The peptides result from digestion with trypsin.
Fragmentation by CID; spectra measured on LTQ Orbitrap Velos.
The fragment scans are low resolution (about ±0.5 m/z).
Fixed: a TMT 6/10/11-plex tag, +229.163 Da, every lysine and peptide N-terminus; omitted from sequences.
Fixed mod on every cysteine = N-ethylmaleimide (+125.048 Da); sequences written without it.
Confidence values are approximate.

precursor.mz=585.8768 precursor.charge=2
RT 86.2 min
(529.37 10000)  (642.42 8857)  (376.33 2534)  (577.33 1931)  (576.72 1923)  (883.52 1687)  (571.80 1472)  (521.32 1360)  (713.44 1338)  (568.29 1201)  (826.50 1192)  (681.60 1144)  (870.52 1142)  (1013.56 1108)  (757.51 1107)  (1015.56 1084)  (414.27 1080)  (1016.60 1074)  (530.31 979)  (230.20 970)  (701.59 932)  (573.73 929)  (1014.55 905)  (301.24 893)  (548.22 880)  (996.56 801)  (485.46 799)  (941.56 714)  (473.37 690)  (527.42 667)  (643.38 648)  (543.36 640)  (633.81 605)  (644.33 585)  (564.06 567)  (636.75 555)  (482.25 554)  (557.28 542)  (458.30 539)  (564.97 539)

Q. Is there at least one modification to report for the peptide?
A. No modification to report.

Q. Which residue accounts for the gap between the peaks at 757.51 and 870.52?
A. The distance between the peaks is 113.01, which fits the residue mass of leucine or isoleucine (L/I), 113.08.

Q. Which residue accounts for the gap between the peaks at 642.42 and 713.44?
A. They sit 71.02 apart, and that matches alanine (A) (residue mass 71.04).

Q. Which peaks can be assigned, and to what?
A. y4 = 458.30 | y5 = 529.37 | y7 = 757.51 | y8 = 870.52 | b1 = 301.24 | b2 = 414.27 | b3 = 527.42 | b4 = 642.42 | b5 = 713.44 | b6 = 826.50 | b7 = 883.52 | b8 = 996.56 | parent-H2O^2 = 576.72 | y5 isotope = 530.31 | b4 isotope = 643.38

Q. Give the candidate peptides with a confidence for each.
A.
1. AILDALGLR, 99%